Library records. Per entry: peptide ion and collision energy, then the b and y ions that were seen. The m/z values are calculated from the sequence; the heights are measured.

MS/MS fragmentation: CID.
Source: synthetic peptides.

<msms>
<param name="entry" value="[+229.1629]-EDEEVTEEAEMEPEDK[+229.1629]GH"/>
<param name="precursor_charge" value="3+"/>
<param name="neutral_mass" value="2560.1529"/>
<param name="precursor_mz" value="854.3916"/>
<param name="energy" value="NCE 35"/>
<Mz>285.682 343.195 359.213 407.716 456.243 474.240 520.764 570.356 586.284 603.282 650.806 685.383 686.324 732.325 750.846 814.426 831.393 865.891 911.478 915.425 932.441 1040.521 1044.468 1061.484 1101.981 1171.562 1175.038 1190.526 1203.549 1261.563 1300.604 1371.641 1390.606 1521.646 1650.689</Mz>
<height>80 40 10 20 519 50 50 100 50 40 50 90 50 110 40 90 330 20 999 30 140 160 40 110 20 110 200 120 240 80 30 30 140 40 140</height>
<annotation>"y3++" "y4++" "b1" "y5++" "y6++" "b2" "y7++" "y3" "y8++" "b3" "y9++" "y4" "y10++" "b4" "y11++" "y5" "b5" "y13++" "y6" "y14++" "b6" "y7" "y16++" "b7" "y17++" "y8" "b16++" "b8" "b17++" "b9" "y9" "y10" "b10" "b11" "b12"</annotation>
</msms>

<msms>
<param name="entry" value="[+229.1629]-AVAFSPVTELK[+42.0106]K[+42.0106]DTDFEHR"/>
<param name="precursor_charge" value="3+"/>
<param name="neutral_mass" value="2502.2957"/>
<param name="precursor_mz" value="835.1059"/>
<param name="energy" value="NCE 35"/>
<Mz>294.648 301.207 312.178 352.162 400.276 441.220 471.313 545.252 588.289 618.381 630.304 686.846 703.316 705.413 707.911 751.368 792.964 801.892 802.466 804.363 851.426 899.952 901.001 901.534 919.390 943.468 958.514 1002.582 1017.002 1032.049 1052.521 1089.496 1102.055 1131.625 1165.099 1244.709 1259.601 1372.686 1414.814 1501.728 1584.920 1602.776</Mz>
<height>100 120 500 10 110 90 370 60 659 390 200 40 350 619 360 40 310 390 170 999 60 130 90 589 629 210 300 250 70 10 150 839 110 310 629 370 270 70 370 40 50 100</height>
<annotation>"y4++" "b1" "y2" "y5++" "b2" "y3" "b3" "y8++" "y4" "b4" "y9++" "y10++" "y5" "b5" "b11++" "y11++" "b12++" "y12++" "b6" "y6" "y13++" "y14++" "b14++" "b7" "y7" "y15++" "b15++" "b8" "y16++" "b16++" "y17++" "y8" "y18++" "b9" "b18++" "b10" "y9" "y10" "b11" "y11" "b12" "y12"</annotation>
</msms>

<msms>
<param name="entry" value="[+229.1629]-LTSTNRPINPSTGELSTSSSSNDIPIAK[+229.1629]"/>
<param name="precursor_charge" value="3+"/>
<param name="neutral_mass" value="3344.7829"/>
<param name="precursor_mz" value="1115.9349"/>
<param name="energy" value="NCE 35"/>
<Mz>343.254 376.276 385.771 444.302 447.313 451.766 500.305 531.334 543.821 556.835 560.397 587.337 613.856 630.854 632.382 657.450 662.383 705.899 724.893 746.425 756.423 768.409 770.534 784.933 824.951 849.455 885.561 889.473 902.526 905.997 917.983 949.513 968.507 999.578 1000.036 1012.023 1043.552 1060.550 1086.636 1087.068 1130.585 1173.668 1174.113 1222.640 1226.705 1231.122 1260.700 1288.635 1300.690 1323.758 1345.177 1347.732 1357.712 1393.704 1408.235 1410.790 1448.779 1450.246 1451.751 1485.765 1502.275 1535.811 1648.896 1697.902 1810.986 1898.018</Mz>
<height>20 90 20 10 100 10 10 20 20 20 40 20 30 20 10 380 20 20 30 20 20 20 230 20 30 110 160 20 50 40 50 50 50 90 110 30 110 120 70 90 20 90 30 40 80 90 70 999 10 20 519 80 40 20 50 20 30 110 50 80 80 40 30 20 20 20</height>
<annotation>"b1" "y1" "y5++" "b2" "y2" "b6++" "y7++" "b3" "y8++" "b8++" "y3" "y9++" "b9++" "y10++" "b4" "y4" "b10++" "b11++" "y12++" "b5" "b12++" "y13++" "y5" "b13++" "y14++" "b14++" "y6" "y15++" "b6" "b15++" "y16++" "b16++" "y17++" "b7" "b17++" "y18++" "b18++" "y19++" "y8" "b19++" "b20++" "y9" "y21++" "y22++" "b9" "b22++" "y10" "b23++" "y23++" "b10" "b24++" "y11" "y24++" "b25++" "y25++" "b11" "y12" "b26++" "y26++" "b27++" "y27++" "y13" "y14" "b14" "b15" "b16"</annotation>
</msms>

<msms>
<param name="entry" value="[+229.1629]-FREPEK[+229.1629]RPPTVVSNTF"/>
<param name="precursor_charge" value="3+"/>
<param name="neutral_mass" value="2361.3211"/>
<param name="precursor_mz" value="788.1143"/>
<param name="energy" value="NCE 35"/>
<Mz>267.134 331.695 377.239 444.742 533.340 623.371 662.382 701.422 737.933 749.948 759.435 767.393 848.999 850.980 864.446 888.478 898.533 915.502 948.067 961.499 991.583 993.552 1048.604 1099.128 1117.600 1245.736 1474.858 1700.953</Mz>
<height>48 16 32 111 143 222 428 507 650 32 111 460 63 999 16 254 111 127 349 301 190 63 745 143 63 16 32 32</height>
<annotation>"y2" "b3++" "b1" "b5++" "b2" "b6++" "b3" "b7++" "y11++" "b8++" "b4" "y7" "b10++" "y13++" "y8" "b5" "b11++" "y14++" "b12++" "y9" "b13++" "y15++" "b14++" "b15++" "y10" "b6" "y11" "y13"</annotation>
</msms>

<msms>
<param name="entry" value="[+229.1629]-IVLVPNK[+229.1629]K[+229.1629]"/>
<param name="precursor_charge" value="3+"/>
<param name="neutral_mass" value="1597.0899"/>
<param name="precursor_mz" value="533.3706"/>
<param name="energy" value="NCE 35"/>
<Mz>188.642 343.254 367.270 376.276 424.292 442.323 472.818 522.352 555.407 578.895 611.918 628.429 654.475 733.534 944.629 1043.698 1156.782</Mz>
<height>20 210 40 130 30 180 999 170 210 300 70 709 280 10 160 10 10</height>
<annotation>"y1++" "b1" "y2++" "y1" "y3++" "b2" "y4++" "y5++" "b3" "y6++" "b7++" "y7++" "b4" "y2" "y4" "y5" "y6"</annotation>
</msms>

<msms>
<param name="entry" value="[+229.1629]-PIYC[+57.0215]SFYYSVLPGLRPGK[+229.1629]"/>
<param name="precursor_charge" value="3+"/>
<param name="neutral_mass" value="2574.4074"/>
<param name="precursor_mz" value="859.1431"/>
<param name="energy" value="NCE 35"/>
<Mz>343.729 376.276 400.271 433.297 440.307 477.308 530.350 533.850 603.370 626.901 686.451 708.432 763.401 789.964 799.535 850.433 907.014 953.609 987.029 997.501 1023.540 1066.693 1068.561 1072.066 1100.577 1160.565 1165.762 1252.794 1323.628 1415.857 1509.729 1622.813</Mz>
<height>36 392 71 71 71 250 214 36 143 143 143 178 214 143 71 999 71 642 357 321 143 285 464 36 143 178 71 71 71 107 71 107</height>
<annotation>"y4++" "y1" "y5++" "y2" "b2" "y7++" "y3" "y8++" "b3" "y10++" "y4" "y11++" "b4" "y12++" "y5" "b5" "y14++" "y7" "y15++" "b6" "b15++" "y8" "y16++" "b16++" "b17++" "b7" "y9" "y10" "b8" "y11" "b10" "b11"</annotation>
</msms>

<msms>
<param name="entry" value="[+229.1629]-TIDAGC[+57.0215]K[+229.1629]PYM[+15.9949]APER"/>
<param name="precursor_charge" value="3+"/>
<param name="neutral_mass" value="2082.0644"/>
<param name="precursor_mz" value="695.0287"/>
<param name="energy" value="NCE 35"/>
<Mz>559.329 602.842 762.879 806.417 841.936 879.403 954.984</Mz>
<height>726 363 999 91 182 91 272</height>
<annotation>"b3" "b7++" "y11++" "b10++" "b11++" "y7" "b13++"</annotation>
</msms>

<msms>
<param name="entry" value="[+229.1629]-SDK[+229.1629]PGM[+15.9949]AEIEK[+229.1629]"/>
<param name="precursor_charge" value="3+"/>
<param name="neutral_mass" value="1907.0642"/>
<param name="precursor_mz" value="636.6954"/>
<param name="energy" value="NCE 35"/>
<Mz>395.247 432.229 545.802 581.321 618.402 702.384 738.928 766.905</Mz>
<height>200 799 200 200 200 200 999 200</height>
<annotation>"b3++" "b2" "b6++" "b7++" "y3" "b9++" "y9++" "b10++"</annotation>
</msms>

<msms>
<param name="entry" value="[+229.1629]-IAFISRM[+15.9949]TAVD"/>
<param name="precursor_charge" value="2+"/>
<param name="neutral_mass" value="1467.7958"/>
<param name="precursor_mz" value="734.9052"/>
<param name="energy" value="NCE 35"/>
<Mz>343.254 561.360 583.334 618.852 668.386 674.444 708.334 1126.556</Mz>
<height>67 67 67 266 999 67 200 67</height>
<annotation>"b1" "b3" "b8++" "b9++" "b10++" "b4" "y6" "y10"</annotation>
</msms>

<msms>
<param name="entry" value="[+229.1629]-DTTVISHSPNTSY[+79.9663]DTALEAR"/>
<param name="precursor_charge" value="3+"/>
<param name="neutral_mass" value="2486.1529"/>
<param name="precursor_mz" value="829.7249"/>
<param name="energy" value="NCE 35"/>
<Mz>246.156 330.687 345.197 375.199 446.245 488.283 492.272 535.788 547.292 553.232 559.320 584.314 603.756 641.335 646.361 660.367 691.859 709.303 735.375 752.819 759.445 775.394 821.349 846.477 856.890 864.865 914.404 921.407 964.927 970.941 983.536 1000.446 1018.424 1021.465 1056.988 1070.568 1071.989 1105.456 1121.509 1157.028 1167.621 1206.504 1281.664 1320.547 1382.711 1417.599 1469.743 1504.632</Mz>
<height>110 10 60 90 40 100 150 999 120 20 80 100 40 200 390 450 130 270 100 360 529 220 240 490 120 50 180 70 40 40 300 100 120 30 70 480 240 190 350 70 30 170 10 90 20 440 10 100</height>
<annotation>"y2" "y6++" "b1" "y3" "b2" "y4" "b7++" "b8++" "b3" "y9++" "y5" "b9++" "y10++" "b10++" "b4" "y6" "b11++" "y12++" "b12++" "y13++" "b5" "y7" "y14++" "b6" "b13++" "y15++" "b14++" "y16++" "b15++" "y17++" "b7" "b16++" "y8" "y18++" "b17++" "b8" "y19++" "y9" "b18++" "b19++" "b9" "y10" "b10" "y11" "b11" "y12" "b12" "y13"</annotation>
</msms>